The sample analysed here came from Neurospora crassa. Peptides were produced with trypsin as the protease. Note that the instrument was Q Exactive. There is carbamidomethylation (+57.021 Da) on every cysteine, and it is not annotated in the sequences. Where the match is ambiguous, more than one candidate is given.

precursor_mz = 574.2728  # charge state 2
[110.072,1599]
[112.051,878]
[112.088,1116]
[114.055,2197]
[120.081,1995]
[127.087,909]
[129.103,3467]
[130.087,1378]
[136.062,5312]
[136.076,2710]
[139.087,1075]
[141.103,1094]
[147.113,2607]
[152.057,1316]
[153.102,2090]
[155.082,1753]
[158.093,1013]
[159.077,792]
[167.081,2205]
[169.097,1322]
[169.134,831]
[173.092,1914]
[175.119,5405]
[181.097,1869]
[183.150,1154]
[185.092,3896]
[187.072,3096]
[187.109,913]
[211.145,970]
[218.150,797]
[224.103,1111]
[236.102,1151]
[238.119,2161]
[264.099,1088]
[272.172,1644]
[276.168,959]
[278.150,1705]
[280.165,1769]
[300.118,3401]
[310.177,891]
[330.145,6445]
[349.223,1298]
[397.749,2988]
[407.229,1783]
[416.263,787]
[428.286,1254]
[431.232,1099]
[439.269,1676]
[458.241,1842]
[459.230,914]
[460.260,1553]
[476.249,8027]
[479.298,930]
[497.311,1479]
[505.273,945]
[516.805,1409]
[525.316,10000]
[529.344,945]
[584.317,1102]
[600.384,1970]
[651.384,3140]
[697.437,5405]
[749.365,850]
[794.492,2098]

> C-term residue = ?
Lysine (K)

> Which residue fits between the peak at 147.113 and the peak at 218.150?
The peaks are 71.037 apart, matching alanine (A) with residue mass 71.037.

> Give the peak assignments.
147.113,y(1)
218.150,y(2)
428.286,y(4)
749.365,y(7)
114.055,b(1)
185.092,b(2)
300.118,b(3)
129.103,y(1)-H2O
130.087,y(1)-NH3
497.311,y(5)-H3PO4
651.384,y(7)-H3PO4
167.081,b(2)-H2O

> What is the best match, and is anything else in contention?
(ac)-AADVPGS(ph)PLAK
Estimated confidence: high

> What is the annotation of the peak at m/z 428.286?
m/z 428.286 = y(4); the last 4 residues (PLAK), charge 1+.

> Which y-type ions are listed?
y1, y2, y4 and y7.